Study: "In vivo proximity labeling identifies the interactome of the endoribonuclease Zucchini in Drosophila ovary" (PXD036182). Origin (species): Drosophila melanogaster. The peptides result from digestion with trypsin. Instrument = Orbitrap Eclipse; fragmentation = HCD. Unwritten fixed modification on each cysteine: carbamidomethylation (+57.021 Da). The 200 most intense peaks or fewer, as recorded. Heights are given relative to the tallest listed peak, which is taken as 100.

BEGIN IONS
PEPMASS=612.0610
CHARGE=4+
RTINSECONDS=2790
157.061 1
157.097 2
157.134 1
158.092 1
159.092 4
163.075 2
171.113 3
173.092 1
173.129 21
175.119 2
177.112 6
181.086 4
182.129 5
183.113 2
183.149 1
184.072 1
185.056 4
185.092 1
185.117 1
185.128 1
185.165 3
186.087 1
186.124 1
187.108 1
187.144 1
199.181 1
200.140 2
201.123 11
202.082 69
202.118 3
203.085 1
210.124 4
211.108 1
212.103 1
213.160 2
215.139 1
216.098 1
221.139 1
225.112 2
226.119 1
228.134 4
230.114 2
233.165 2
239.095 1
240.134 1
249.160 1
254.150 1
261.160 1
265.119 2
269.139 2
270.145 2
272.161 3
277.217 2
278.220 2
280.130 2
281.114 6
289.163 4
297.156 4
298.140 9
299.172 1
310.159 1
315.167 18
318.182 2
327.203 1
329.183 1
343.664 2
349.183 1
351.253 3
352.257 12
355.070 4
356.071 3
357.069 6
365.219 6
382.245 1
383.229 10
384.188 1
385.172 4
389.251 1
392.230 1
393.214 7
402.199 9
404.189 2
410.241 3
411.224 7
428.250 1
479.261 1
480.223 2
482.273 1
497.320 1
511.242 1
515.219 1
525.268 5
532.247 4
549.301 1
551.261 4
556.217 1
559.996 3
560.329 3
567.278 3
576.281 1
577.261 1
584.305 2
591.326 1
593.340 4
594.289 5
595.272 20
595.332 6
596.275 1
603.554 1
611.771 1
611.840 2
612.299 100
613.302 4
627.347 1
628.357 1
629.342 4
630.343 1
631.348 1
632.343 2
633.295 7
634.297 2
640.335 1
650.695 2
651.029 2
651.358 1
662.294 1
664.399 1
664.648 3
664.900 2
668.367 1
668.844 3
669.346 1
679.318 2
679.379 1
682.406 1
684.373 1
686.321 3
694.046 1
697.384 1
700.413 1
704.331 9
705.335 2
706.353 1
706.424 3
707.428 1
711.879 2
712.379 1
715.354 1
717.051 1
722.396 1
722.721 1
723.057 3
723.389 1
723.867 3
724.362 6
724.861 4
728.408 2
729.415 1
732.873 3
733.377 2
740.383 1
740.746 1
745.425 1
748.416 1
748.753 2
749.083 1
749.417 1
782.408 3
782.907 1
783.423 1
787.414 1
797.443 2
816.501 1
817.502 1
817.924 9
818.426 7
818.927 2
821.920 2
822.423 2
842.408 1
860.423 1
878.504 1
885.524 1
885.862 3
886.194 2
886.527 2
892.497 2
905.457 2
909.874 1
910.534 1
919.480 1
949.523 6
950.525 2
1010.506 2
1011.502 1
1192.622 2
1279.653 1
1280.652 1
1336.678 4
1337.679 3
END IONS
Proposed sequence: KVTTMALCKLFEYGVATQDNR
How sure: 90%
PTMs: only the fixed ones
Explained intensity: 8%
Cleavages seen: 12 of 20
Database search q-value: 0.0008
Residues whose order the peaks leave open: K1-A6, K9-E12
Marked peaks: 704.331 (y6), 633.295 (y5), 289.163 (y2), 532.247 (y4), 686.321 (y6-H2O), 728.408 (b7-NH3), 822.423 (b14^2+ M+1), 705.335 (y6 M+1), 711.879 (b12^2+), 404.189 (y3), 175.119 (y1), 632.343 (b6), 821.920 (b14^2+), 634.297 (y5 M+1), 905.457 (b8), 343.664 (y6-H2O^2+), 745.425 (b7), 712.379 (b12^2+ M+1), 860.423 (y8), 158.092 (y1-NH3), 729.415 (b7-NH3 M+1), 515.219 (y4-NH3), 842.408 (y8-H2O)